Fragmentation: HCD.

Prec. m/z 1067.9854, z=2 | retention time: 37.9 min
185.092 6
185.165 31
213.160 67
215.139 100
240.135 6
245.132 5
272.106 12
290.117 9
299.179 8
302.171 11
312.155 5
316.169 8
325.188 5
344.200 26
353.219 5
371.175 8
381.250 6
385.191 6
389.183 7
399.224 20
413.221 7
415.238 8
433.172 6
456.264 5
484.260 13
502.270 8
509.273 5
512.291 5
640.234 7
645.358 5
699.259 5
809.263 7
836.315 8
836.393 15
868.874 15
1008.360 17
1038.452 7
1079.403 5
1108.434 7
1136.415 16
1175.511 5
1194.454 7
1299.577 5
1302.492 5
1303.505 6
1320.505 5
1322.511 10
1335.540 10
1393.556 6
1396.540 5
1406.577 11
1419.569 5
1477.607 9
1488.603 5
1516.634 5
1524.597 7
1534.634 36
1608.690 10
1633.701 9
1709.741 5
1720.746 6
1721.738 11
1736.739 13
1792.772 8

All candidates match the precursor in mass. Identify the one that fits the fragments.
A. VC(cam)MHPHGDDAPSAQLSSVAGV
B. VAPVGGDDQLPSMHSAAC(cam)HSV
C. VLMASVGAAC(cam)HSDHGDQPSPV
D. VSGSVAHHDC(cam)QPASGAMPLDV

Result: C, VLMASVGAAC(cam)HSDHGDQPSPV. Series b and y, matched ions: 0 for A, 0 for B, 20 for C and 0 for D.

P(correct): 0.99
Fragment assignments: 215.139 = y2, 302.171 = y3, 399.224 = y4, 836.393 = y8, 1038.452 = y10, 1175.511 = y11, 1335.540 = y12, 1406.577 = y13, 1477.607 = y14, 1534.634 = y15, 1633.701 = y16, 1720.746 = y17, 213.160 = b2, 344.200 = b3, 415.238 = b4, 502.270 = b5, 1299.577 = b13, 1608.690 = b16, 1736.739 = b17, 868.874 = b17²⁺, 509.273 = y5-H2O, 1516.634 = y15-H2O, 484.260 = b5-H2O, 185.165 = a2, 185.092 = int. PS, 245.132 = int. LM, 272.106 = int. MAS-H2O, 290.117 = int. MAS, 316.169 = int. LMA, 389.183 = int. MASV, 1721.738 = y17 isotope